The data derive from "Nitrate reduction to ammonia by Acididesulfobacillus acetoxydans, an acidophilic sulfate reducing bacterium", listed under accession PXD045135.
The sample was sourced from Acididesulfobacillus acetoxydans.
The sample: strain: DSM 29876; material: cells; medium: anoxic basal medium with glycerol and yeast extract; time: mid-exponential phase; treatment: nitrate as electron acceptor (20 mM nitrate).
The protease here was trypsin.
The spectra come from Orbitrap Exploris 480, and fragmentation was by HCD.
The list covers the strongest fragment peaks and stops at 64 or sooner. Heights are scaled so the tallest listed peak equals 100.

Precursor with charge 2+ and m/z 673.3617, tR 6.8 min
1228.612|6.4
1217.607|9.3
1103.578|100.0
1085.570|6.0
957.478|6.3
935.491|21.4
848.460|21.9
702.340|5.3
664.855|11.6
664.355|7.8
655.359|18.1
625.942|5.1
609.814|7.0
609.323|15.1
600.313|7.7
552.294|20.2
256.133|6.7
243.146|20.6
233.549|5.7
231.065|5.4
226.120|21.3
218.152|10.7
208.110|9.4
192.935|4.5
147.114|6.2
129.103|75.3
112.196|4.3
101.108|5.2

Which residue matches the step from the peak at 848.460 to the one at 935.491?
Between the peaks lies a gap of 87.031, matching serine (S), for which the residue mass is 87.032.

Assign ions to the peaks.
y1: 147.114
y2: 218.152
y7: 848.460
y8: 935.491
y10: 1103.578
y10^2+: 552.294
y11: 1217.607
y11^2+: 609.323
b2: 243.146
b11^2+: 600.313
y1-H2O: 129.103
y10-H2O: 1085.570
b2-NH3: 226.120
a1: 101.108
parent-H2O^2+: 664.355
parent-NH3^2+: 664.855
PAS internal: 256.133

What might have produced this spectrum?
#1 KNPASPFKEEAK | 99%

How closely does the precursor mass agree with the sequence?
Expected m/z 673.3592; deviation +3.8 ppm.

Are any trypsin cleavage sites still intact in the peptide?
Total missed: 2 (after K1 and K8).

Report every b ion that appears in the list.
b2 and b11.